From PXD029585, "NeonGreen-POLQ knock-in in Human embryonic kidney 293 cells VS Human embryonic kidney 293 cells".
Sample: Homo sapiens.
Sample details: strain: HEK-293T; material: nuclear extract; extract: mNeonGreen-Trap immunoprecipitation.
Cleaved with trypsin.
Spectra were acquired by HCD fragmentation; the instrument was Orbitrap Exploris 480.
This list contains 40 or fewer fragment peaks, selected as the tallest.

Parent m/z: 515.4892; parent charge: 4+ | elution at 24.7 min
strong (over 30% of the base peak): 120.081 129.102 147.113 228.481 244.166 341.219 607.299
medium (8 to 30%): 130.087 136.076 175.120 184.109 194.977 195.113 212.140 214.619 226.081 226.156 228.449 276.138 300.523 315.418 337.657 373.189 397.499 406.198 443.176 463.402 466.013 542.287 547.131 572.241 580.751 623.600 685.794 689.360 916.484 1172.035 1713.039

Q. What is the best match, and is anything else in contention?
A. KM[Oxidation]PM[Oxidation]ENENHQVFSNPPK (99%)

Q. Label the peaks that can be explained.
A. immonium F (120.081), y1-H2O (129.102), y1-NH3 (130.087), y1 (147.113), int PP (195.113), b2-CH4SO (212.140), y2-H2O (226.156), y2 (244.166), b2 (276.138), y3 (341.219), b3 (373.189), y5 (542.287), b11²⁺ (685.794), y6 (689.360), y8 (916.484)

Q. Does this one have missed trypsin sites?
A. The sequence shows 1: after K1.

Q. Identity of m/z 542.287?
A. m/z 542.287: y5, the last 5 residues (SNPPK), charge 1+.

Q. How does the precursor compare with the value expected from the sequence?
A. Compared with the calculated m/z (515.4898), the error amounts to -1.1 ppm.

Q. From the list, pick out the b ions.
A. b2, b3 and b11.